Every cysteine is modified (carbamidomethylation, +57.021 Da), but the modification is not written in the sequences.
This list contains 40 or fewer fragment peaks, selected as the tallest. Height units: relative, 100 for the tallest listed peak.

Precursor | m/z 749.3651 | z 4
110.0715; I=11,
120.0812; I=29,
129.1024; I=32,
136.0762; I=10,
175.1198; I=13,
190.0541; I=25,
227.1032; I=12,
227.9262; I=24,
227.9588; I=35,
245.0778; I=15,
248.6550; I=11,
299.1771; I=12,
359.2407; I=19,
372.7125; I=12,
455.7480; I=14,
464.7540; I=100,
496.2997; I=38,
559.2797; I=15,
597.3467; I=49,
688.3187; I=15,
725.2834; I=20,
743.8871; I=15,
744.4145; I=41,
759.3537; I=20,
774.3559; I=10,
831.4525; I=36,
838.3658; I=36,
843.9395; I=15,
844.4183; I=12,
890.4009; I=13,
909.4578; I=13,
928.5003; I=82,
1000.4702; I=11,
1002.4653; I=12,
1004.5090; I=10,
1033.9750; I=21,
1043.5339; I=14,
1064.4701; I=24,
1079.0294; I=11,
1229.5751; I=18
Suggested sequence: (+42.01)-M(+15.99)DEKYLPELMAEKDSLDPSFTHALR
Conf.: confident
Other possibilities: none
PTMs: acetylation on the N-terminus and oxidation on M1
Molecular formula: C131H204N32O44S2
Theoretical neutral mass: 2993.4151 Da
Error: +5.4 ppm
Cleavages seen: 15 of 24
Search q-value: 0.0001
Source protein: KH domain-containing, RNA-binding, signal transduction-associated protein 3 (KHDRBS3, A0A0P6JWM4)
Position in protein: 1-25
Precursor neutral mass: 2993.431 Da
Residues whose order the peaks leave open: D2-Y5, P7-E8, A11-E12, K13-L16, A23-L24
Fragment ions: imm H 110.0715; imm F 120.0812; imm Y 136.0762; y1 175.1198; b1 190.0541; internal PE 227.1032; internal DE 245.0778; y4²⁺ 248.6550; y5²⁺ 299.1771; y3 359.2407; y6²⁺ 372.7125; y8-H2O²⁺ 455.7480; y8²⁺ 464.7540; y4 496.2997; y5 597.3467; b5 725.2834; y13²⁺ 743.8871; y6 744.4145; y7 831.4525; b6 838.3658; y15²⁺ 843.9395; y16²⁺ 909.4578; y8 928.5003; b8-CH4SO 1000.4702; b17²⁺ 1033.9750; y9 1043.5339; b8 1064.4701; y19²⁺ 1079.0294

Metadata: Species listed for the study: Mus musculus and Heterocephalus glaber. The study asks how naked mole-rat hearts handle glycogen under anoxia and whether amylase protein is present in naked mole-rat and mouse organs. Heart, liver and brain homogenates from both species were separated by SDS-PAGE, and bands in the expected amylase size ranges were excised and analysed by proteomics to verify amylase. Sample conditions: extract: in-gel tryptic digest. The proteins were cleaved with trypsin. MS instrument: Orbitrap Exploris 480 | fragmentation: HCD.